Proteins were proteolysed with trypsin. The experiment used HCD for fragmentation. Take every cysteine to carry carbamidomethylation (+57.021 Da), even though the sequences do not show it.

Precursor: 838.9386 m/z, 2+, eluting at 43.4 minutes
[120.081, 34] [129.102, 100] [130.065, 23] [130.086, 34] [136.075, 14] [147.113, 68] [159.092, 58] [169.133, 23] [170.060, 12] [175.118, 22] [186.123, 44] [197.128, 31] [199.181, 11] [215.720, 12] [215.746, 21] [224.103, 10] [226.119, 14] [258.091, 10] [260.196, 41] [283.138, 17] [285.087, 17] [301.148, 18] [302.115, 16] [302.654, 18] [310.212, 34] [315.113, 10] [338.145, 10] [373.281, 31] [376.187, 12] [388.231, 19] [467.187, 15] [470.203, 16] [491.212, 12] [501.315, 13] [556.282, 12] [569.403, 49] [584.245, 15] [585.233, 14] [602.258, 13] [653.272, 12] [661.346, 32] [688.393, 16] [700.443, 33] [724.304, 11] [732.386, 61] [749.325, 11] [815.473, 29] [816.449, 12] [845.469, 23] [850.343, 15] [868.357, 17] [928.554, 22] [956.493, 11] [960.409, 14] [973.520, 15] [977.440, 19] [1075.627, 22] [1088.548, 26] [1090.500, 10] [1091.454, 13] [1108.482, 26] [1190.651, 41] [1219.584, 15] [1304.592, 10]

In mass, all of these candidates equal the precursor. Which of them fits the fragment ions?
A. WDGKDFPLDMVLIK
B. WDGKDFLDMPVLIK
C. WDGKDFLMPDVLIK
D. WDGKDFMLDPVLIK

WDGKDFLDMPVLIK, choice B. Matched ions (b and y): 11 for A, 16 for B, 13 for C and 13 for D.

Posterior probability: 0.99
Peak annotations: y1-H2O at 129.102 | y1 at 147.113 | immonium W at 159.092 | y5 at 569.403 | internal GK at 186.123 | y2 at 260.196 | y10 at 1190.651 | internal PVL at 310.212 | immonium F at 120.081 | y1-NH3 at 130.086 | y6 at 700.443 | y3 at 373.281 | internal PV at 197.128 | y7 at 815.473 | b9 at 1108.482 | internal PV-CO at 169.133 | y9 at 1075.627 | y8 at 928.554 | b8 at 977.440 | internal DGK at 301.148 | b4-NH3 at 470.203 | b2 at 302.115 | y12 2+ at 688.393 | b5-H2O at 584.245 | b5-NH3 at 585.233 | b8-NH3 at 960.409 | b5 at 602.258 | b9-NH3 at 1091.454 | internal DFL at 376.187 | internal DFLD at 491.212 | b6 at 749.325 | b11 at 1304.592